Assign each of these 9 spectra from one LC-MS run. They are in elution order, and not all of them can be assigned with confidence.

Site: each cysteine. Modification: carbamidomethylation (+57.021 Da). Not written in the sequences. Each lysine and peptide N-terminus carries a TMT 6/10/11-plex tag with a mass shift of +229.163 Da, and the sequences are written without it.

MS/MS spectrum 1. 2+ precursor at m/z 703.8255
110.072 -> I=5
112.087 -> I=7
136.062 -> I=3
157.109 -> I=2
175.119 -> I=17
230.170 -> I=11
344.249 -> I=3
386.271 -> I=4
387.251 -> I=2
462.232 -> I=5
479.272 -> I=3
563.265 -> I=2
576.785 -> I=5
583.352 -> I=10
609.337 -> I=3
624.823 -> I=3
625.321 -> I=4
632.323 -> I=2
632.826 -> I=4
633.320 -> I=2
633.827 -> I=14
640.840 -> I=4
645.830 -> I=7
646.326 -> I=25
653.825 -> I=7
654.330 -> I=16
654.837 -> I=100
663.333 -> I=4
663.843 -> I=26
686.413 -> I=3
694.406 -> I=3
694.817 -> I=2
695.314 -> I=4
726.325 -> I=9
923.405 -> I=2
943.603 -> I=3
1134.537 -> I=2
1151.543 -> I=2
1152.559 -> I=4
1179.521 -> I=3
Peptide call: RNT(ph)YVCER
Posterior probability: 98%
Runners-up: none found
Explained intensity: 51% | From protein: Serine/threonine-protein kinase MARK1 (Mark1, Q8VHJ5) | Species: Mus musculus | Observed mass: 1405.636 Da | Residues whose order the peaks leave open: N2-T3, V5-E7
Peak annotations: parent-H3PO4++ at 654.837, y(1) at 175.119, tag ion at 230.170, b(3)-H3PO4 at 583.352, y(5) at 726.325, immonium R-NH3 at 112.087, parent-NH3++ at 695.314, b(1) at 386.271, y(1)-H2O at 157.109, parent-H2O++ at 694.817, y(7)-H3PO4 at 923.405, b(7)-H3PO4 at 1134.537, y(4) at 563.265

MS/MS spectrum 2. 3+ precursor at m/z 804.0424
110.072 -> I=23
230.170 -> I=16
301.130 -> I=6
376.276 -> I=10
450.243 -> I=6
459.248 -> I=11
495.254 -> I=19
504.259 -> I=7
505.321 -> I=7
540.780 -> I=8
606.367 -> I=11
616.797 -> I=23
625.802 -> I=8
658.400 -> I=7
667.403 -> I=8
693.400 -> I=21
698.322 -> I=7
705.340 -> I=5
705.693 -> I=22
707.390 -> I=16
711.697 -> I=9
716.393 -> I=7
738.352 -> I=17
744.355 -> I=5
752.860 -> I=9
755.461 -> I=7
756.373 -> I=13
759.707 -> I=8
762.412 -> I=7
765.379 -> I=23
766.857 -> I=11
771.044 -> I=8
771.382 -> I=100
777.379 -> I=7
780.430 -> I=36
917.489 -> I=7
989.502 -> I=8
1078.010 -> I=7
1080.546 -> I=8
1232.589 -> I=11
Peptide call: RQQYS(ph)DQDYHSSTEK
Posterior probability: 99%
Runners-up: none found
Explained intensity: 63% | From protein: Tight junction protein 2 (Tjp2, Q9Z0U1) | Species: Mus musculus | Observed mass: 2409.105 Da | Residues whose order the peaks leave open: R1-D8
Peak annotations: parent-H3PO4+++ at 771.382, y(5) at 780.430, b(8)-H3PO4++ at 616.797, immonium H at 110.072, y(4) at 693.400, b(6)-H3PO4++ at 495.254, tag ion at 230.170, b(10)-H3PO4++ at 766.857, b(8)-H3PO4 at 1232.589, y(3) at 606.367, y(6)++ at 459.248, y(1) at 376.276, y(7)++ at 540.780, y(7) at 1080.546, b(6)-H3PO4 at 989.502, b(9)-H3PO4++ at 698.322, y(2) at 505.321, y(6) at 917.489, y(6)-H2O++ at 450.243, internal-YH at 301.130

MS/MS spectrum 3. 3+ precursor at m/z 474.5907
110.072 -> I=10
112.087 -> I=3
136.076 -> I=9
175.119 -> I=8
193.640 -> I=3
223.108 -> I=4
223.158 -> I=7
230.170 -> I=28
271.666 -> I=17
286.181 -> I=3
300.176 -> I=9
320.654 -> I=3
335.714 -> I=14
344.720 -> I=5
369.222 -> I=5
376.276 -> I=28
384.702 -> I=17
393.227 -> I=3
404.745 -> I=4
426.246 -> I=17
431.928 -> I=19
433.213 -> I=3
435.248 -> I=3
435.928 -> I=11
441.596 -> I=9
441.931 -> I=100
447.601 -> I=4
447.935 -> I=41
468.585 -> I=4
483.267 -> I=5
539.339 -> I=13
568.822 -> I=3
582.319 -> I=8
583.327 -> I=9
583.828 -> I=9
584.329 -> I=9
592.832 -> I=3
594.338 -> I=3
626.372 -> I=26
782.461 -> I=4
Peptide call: RSS(ph)GVSYK
Posterior probability: 65%
Runners-up: RS(ph)SGVSYK 30%
The doubt is over which residue is modified.
From protein: Cation-independent mannose-6-phosphate receptor (Igf2r, Q07113) | Species: Mus musculus | Observed mass: 1420.750 Da
Peak annotations under the best match: parent-H3PO4+++ at 441.931, tag ion at 230.170, y(1) at 376.276, y(3) at 626.372, y(6)-H3PO4++ at 426.246, b(3)-H3PO4++ at 271.666, y(2) at 539.339, immonium Y at 136.076, b(4)-H3PO4++ at 300.176, y(5) at 782.461, parent-H2O+++ at 468.585, b(1)++ at 193.640, b(6)-H3PO4++ at 393.227, b(6)-H2O++ at 433.213, immonium R-NH3 at 112.087, b(3)++ at 320.654

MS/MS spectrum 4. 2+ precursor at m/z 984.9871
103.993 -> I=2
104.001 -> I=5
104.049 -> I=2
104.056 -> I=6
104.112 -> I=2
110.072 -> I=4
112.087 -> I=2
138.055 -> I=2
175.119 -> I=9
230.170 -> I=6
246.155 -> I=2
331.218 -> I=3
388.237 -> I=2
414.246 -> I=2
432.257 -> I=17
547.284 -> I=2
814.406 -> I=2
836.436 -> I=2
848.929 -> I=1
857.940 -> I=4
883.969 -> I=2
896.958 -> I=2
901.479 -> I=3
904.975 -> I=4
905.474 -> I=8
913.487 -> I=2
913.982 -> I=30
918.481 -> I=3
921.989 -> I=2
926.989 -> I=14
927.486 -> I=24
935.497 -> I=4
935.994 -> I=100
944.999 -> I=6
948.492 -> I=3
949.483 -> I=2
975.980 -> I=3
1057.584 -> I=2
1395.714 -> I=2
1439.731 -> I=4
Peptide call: TGPSLSERPTS(ph)DSVAR
Posterior probability: 70%
Runners-up: TGPSLSERPT(ph)SDSVAR 30%
The doubt is over which residue is modified.
From protein: Ras association domain-containing protein 8 (Rassf8, Q8CJ96) | Species: Mus musculus | Observed mass: 1967.960 Da
Peak annotations under the best match: parent-H3PO4++ at 935.994, y(4) at 432.257, y(1) at 175.119, tag ion at 230.170, b(12)-H3PO4 at 1439.731, parent-H2O++ at 975.980, b(7) at 901.479, b(1) at 331.218, y(5) at 547.284, b(8) at 1057.584, y(8)-H3PO4 at 814.406, immonium R-NH3 at 112.087, y(2) at 246.155, y(4)-H2O at 414.246, b(2) at 388.237

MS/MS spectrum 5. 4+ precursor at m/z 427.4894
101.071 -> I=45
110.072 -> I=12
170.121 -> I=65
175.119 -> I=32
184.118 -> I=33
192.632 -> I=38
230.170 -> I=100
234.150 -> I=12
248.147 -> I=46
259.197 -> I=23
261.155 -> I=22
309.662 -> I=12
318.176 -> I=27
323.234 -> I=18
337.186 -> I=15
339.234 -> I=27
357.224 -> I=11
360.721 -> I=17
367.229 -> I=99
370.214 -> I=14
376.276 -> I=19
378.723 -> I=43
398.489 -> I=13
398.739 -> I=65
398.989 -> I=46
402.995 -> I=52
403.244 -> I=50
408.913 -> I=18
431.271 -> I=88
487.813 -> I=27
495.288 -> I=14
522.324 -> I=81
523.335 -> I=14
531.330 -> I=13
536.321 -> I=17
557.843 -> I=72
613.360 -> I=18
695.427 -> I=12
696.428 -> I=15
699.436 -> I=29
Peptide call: HQAS(ph)ISELKR
Posterior probability: 99%
Runners-up: none found
Explained intensity: 60% | From protein: Band 4.1-like protein 2 (Epb41l2, O70318) | Species: Mus musculus | Observed mass: 1705.928 Da | Residues whose order the peaks leave open: A3-S4, S6-E7, L8-K9
Peak annotations: tag ion at 230.170, b(1) at 367.229, y(5)++ at 431.271, y(7)-H3PO4++ at 522.324, y(8)-H3PO4++ at 557.843, parent-H3PO4++++ at 402.995, parent-H3PO4++++ isotope at 403.244, b(2)++ at 248.147, immonium Q at 101.071, b(1)++ at 184.118, y(1) at 175.119, y(6)++ at 487.813, b(4)-H3PO4++ at 318.176, a(1) at 339.234, y(3)++ at 323.234, b(2) at 495.288, immonium H at 110.072

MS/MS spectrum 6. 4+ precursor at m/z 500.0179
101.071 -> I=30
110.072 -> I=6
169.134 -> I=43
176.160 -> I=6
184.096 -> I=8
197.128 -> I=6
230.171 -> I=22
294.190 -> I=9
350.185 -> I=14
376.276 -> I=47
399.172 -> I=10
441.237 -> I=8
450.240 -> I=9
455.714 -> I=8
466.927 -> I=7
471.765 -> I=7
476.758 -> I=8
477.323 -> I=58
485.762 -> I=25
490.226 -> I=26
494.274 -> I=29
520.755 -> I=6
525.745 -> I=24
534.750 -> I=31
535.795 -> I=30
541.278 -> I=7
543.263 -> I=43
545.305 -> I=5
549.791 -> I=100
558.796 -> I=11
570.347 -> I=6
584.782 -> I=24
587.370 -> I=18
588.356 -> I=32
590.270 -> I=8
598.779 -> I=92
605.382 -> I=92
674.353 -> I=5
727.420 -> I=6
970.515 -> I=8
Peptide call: S(ph)REDLSAQPVQTK
Posterior probability: 99%
Runners-up: none found
Explained intensity: 76% | From protein: Tight junction protein 1 (Tjp1, P39447) | Species: Mus musculus | Observed mass: 1996.042 Da | Residues whose order the peaks leave open: S1-D4, S6-A7, P9-V10
Peak annotations: b(8)-H3PO4++ at 549.791, y(3) at 605.382, b(8)++ at 598.779, y(2) at 477.323, y(1) at 376.276, internal-PV-CO at 169.134, y(3)-NH3 at 588.356, b(7)++ at 534.750, immonium Q at 101.071, b(6)-H2O++ at 490.226, b(7)-H3PO4++ at 485.762, b(7)-H2O++ at 525.745, tag ion at 230.171, y(3)-H2O at 587.370, b(4)-H3PO4++ at 350.185, b(4)++ at 399.172, b(6)-H3PO4++ at 450.240, y(3)-H2O++ at 294.190, b(7)-H3PO4 at 970.515, b(5)++ at 455.714, b(8)-NH3++ at 590.270, internal-PV at 197.128

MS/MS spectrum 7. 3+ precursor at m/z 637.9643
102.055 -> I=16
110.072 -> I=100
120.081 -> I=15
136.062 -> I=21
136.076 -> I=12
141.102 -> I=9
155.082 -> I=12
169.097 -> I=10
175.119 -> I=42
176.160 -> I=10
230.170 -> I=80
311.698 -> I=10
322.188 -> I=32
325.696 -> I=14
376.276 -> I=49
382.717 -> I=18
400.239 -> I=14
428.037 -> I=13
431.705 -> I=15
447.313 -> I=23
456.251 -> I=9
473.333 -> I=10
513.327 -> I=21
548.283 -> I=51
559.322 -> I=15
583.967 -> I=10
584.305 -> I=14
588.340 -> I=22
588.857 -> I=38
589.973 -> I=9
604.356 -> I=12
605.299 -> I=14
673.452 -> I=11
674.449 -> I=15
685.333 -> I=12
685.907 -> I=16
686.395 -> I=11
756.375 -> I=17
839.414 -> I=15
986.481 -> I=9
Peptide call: T(ph)SIHNFM(ox)AHPEFR
Posterior probability: 50%
Runners-up: TS(ph)IHNFM(ox)AHPEFR 50%
The doubt is over which residue is modified.
From protein: Plasma membrane calcium-transporting ATPase 2 (Atp2b2, Q9R0K7) | Species: Mus musculus | Observed mass: 1910.871 Da
Peak annotations under the best match: immonium H at 110.072, tag ion at 230.170, y(4) at 548.283, y(1) at 175.119, y(2) at 322.188, b(3)-H3PO4 at 513.327, b(5)-H3PO4++ at 382.717, y(6) at 756.375, immonium E at 102.055, b(5)++ at 431.705, immonium F at 120.081, y(7)-CH4SO at 839.414, b(4)-H3PO4++ at 325.696, b(2)-H3PO4 at 400.239, y(8)-CH4SO at 986.481, b(6)-H3PO4++ at 456.251

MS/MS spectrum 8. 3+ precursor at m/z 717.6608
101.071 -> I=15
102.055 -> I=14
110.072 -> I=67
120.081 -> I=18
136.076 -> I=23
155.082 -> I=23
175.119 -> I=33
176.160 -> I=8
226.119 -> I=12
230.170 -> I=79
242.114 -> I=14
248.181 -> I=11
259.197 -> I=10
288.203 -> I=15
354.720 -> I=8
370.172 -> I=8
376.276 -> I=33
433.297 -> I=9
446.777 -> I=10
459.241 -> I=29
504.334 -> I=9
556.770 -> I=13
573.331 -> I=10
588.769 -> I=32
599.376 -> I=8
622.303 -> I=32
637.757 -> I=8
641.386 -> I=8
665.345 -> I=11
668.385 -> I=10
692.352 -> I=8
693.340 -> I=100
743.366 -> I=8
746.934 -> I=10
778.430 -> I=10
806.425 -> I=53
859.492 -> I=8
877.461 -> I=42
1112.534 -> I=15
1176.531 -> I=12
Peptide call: GGDYALAPGSQSSEM(ox)S(ph)LR
Posterior probability: 35%
Runners-up: GGDYALAPGSQSS(ph)EM(ox)SLR 25%; GGDYALAPGSQS(ph)SEM(ox)SLR 20%; GGDYALAPGS(ph)QSSEM(ox)SLR 5%
The doubt is over which residue is modified.
Observed mass: 2149.961 Da
Peak annotations under the best match: b(5) at 693.340, tag ion at 230.170, b(6) at 806.425, b(7) at 877.461, y(1) at 175.119, b(4) at 622.303, y(11)-H3PO4++ at 588.769, b(3) at 459.241, internal-PG at 155.082, immonium Y at 136.076, immonium Q at 101.071, y(2) at 288.203, internal-PGS at 242.114, immonium E at 102.055, internal-APG at 226.119, y(11)-H3PO4 at 1176.531, a(5) at 665.345, a(6) at 778.430, a(1) at 259.197, y(11)++ at 637.757, internal-PGSQ at 370.172

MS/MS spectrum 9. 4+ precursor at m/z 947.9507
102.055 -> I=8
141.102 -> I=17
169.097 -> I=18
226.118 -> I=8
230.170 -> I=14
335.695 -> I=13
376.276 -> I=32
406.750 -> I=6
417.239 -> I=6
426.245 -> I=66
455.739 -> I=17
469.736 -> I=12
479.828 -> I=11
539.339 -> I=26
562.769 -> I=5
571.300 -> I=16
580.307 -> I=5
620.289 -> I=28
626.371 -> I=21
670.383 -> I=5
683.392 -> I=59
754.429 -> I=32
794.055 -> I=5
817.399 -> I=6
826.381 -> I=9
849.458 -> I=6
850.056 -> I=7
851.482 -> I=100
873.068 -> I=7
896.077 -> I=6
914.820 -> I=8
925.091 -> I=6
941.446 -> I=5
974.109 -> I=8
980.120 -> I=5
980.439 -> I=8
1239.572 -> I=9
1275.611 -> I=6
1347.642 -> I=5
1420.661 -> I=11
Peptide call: TRNS(ph)GIWDSPELDRNPAEEASSSEPAGSYK
Posterior probability: 60%
Runners-up: T(ph)RNSGIWDSPELDRNPAEEASSSEPAGSYK 30%
The doubt is over which residue is modified.
From protein: Rho guanine nucleotide exchange factor 11 (Arhgef11, Q68FM7) | Species: Mus musculus | Observed mass: 3787.774 Da
Peak annotations under the best match: y(6) at 851.482, y(6)++ at 426.245, y(4) at 683.392, y(1) at 376.276, y(5) at 754.429, b(8)++ at 620.289, y(2) at 539.339, y(3) at 626.371, internal-PA at 169.097, internal-PA-CO at 141.102, b(8)-H3PO4++ at 571.300, tag ion at 230.170, b(4)-H3PO4++ at 335.695, b(6)++ at 469.736, b(24)-H3PO4++ at 1420.661, b(19)+++ at 826.381, b(8) at 1239.572, immonium E at 102.055, internal-PAG at 226.118, b(20)+++ at 850.056, y(22)++ at 1275.611, y(6)-H2O++ at 417.239, b(4)-H3PO4 at 670.383

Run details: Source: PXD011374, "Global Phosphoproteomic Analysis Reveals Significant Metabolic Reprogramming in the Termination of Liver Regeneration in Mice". The sample originates from Mus musculus. The study maps protein phosphorylation in mouse liver at day 5 after partial hepatectomy, the termination phase of liver regeneration. It compares this with control liver. Samples were TMT-labelled and pooled, fractionated by high-pH reverse-phase chromatography, and phosphopeptides were enriched before LC-MS/MS. Liver lysed in 8 M urea, reduced, alkylated and trypsin-digested. Peptides TMT-labelled and pooled, fractionated by high-pH reverse-phase HPLC into 12 fractions, IMAC phosphopeptide enrichment, then LC-MS/MS on a Q Exactive Plus. Experimental condition: material: liver; extract: phosphopeptides (IMAC enrichment). Protease for the digest: trypsin. Which instrument and fragmentation? Q Exactive Plus and HCD.